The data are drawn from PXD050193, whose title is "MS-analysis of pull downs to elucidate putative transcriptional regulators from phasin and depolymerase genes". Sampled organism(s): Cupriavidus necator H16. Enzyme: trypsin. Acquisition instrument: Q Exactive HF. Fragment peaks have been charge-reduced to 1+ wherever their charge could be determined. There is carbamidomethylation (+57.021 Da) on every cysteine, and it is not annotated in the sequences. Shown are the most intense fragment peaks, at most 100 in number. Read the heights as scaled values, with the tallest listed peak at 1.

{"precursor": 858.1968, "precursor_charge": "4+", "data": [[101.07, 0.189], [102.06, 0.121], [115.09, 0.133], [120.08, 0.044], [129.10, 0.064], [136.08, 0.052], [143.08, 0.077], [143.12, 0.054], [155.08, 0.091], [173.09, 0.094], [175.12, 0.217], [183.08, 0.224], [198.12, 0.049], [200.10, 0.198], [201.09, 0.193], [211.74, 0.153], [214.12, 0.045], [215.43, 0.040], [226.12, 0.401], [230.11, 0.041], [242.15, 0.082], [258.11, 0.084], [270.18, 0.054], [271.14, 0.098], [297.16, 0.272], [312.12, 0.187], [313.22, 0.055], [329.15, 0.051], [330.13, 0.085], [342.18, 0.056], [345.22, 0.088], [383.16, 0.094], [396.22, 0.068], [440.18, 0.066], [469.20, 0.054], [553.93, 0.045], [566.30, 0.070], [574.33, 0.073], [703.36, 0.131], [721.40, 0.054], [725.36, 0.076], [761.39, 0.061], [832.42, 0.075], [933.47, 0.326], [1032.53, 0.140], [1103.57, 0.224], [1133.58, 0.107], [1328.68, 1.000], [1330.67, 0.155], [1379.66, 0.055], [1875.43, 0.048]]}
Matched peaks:
m/z 175.12: y1
m/z 345.22: y3
m/z 574.33: y5
m/z 832.42: y7
m/z 933.47: y8
m/z 1032.53: y9
m/z 1103.57: y10
m/z 1328.68: y12
m/z 201.09: b2
m/z 330.13: b3
m/z 183.08: b2-H2O
m/z 312.12: b3-H2O
m/z 383.16: b4-H2O
m/z 440.18: b5-H2O
m/z 102.06: a1
m/z 173.09: a2
m/z 115.09: internal AA-CO
m/z 143.08: internal AA
m/z 198.12: internal PQ-CO
m/z 200.10: internal AQ
m/z 214.12: internal AAA
m/z 226.12: internal PQ
m/z 230.11: internal TQ
m/z 242.15: internal AVA
m/z 258.11: internal EAG
m/z 270.18: internal LGV
m/z 271.14: internal AAQ
m/z 297.16: internal PQA
m/z 329.15: internal AEAG
m/z 342.18: internal AAAQ
m/z 396.22: internal PQAV
m/z 101.07: immonium Q
Suggested sequence: EAEAGEAPRPEAVAAAQALGVLPQAVTEETQAVR
Confidence in the match: probable
Other candidates: n/a
Mods: none
Theoretical neutral mass: 3428.7536 Da
Intensity explained: 78%
Measured neutral mass: 3428.758 Da
Order not fixed by the main ion series: E1-A2, A4-L22, P23-Q24, T30-Q31, A32-V33